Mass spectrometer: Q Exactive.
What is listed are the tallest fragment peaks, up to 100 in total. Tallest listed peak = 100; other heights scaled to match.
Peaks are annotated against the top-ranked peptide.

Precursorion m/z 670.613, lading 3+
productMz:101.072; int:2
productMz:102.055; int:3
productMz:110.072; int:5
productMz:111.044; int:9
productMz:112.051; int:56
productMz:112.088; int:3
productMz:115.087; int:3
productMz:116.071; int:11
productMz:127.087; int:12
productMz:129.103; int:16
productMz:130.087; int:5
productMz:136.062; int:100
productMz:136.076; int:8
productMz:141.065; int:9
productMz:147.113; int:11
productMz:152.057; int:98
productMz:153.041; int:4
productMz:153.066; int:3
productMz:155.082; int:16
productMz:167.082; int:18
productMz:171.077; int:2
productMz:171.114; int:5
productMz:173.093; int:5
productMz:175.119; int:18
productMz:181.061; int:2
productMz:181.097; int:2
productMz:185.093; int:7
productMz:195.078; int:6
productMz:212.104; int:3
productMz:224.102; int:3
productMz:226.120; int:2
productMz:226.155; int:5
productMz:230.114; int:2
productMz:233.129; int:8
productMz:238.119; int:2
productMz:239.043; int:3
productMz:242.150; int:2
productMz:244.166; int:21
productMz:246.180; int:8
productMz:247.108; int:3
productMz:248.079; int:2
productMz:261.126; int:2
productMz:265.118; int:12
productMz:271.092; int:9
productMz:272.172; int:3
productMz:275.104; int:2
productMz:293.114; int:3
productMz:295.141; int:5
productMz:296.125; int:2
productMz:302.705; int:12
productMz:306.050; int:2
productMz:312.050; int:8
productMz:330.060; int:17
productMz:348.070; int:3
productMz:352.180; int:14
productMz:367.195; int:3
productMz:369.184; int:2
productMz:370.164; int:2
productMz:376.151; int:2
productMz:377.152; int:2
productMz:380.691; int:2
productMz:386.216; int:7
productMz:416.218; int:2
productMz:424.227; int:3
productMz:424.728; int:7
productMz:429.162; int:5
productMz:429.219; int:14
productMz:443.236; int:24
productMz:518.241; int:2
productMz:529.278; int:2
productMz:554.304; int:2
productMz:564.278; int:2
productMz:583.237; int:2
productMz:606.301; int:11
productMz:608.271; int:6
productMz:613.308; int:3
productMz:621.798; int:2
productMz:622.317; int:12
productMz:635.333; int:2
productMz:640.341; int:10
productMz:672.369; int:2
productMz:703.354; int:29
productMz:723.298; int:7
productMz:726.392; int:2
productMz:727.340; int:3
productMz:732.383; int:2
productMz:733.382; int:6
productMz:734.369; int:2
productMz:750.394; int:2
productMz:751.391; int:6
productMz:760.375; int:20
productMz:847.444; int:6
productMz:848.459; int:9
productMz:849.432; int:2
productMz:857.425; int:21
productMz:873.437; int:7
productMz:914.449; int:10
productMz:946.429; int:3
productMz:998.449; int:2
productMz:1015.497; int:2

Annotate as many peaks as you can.
175.119 (y1 +R), 386.216 (y3 +PN), 443.236 (y4 +G), 606.301 (y5 +Y), 703.354 (y6 +P), 352.180 (y6²⁺), 760.375 (y7 +G), 380.691 (y7²⁺), 857.425 (y8 +P), 429.219 (y8²⁺), 914.449 (y9 +G), 1015.497 (y10 +T), 239.043 (b2 +AS[Phospho]), 141.065 (b2-H3PO4), 238.119 (b3-H3PO4), 295.141 (b4-H3PO4), 608.271 (b7-H3PO4), 723.298 (b8-H3PO4), 212.104 (int. GPG), 429.162 (int. PSED), 583.237 (int. PGPSED), 102.055 (imm E), 112.088 (imm R-NH3), 136.076 (imm Y)

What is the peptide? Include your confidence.
AS[Phospho]PGPSEDSSTGPGPYGPNR - probable